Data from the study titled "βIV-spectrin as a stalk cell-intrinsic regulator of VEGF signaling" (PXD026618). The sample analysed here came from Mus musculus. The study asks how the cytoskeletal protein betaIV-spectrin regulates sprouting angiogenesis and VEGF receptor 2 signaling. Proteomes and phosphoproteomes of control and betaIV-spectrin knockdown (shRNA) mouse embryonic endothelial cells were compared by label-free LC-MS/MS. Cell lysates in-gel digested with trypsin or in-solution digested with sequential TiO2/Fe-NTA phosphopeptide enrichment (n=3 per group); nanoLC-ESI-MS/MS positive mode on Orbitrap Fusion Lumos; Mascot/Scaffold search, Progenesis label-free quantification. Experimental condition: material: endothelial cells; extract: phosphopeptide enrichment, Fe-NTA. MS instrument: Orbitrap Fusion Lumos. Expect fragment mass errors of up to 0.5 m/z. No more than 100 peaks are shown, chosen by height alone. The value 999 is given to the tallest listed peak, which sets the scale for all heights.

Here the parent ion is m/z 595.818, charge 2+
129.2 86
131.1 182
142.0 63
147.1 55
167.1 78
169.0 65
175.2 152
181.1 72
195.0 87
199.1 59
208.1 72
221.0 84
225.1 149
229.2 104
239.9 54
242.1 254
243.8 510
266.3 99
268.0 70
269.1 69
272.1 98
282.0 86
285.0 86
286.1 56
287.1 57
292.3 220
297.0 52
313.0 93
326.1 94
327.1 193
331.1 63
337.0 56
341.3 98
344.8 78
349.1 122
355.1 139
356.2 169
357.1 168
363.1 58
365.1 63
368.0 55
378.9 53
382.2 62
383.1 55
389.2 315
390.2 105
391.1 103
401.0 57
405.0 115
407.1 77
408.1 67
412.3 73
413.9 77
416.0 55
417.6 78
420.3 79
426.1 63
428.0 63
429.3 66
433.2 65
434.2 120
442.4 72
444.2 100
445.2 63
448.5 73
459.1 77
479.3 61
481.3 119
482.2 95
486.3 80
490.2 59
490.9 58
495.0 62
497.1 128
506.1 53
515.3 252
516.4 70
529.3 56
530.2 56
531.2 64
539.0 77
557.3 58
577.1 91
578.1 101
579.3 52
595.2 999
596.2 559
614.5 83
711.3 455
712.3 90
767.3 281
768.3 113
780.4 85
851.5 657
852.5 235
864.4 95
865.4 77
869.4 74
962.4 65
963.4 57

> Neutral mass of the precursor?
Using (m/z − 1.00728) × 2, the mass is 1189.621 Da.

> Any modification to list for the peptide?
Yes. Mods: phosphorylation on S4.

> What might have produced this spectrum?
LQAS(ph)PVALGVR [99%]

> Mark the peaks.
851.5 -> y9-H3PO4; 711.3 -> y7; 242.1 -> b2; 515.3 -> y5; 852.5 -> y9-H3PO4 isotope; 175.2 -> y1; 225.1 -> b2-NH3; 444.2 -> y4; 577.1 -> b5; 712.3 -> y7 isotope; 780.4 -> y8-H3PO4; 614.5 -> y6; 516.4 -> y5 isotope; 331.1 -> y3; 382.2 -> b4-H3PO4

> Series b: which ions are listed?
b2 and b5.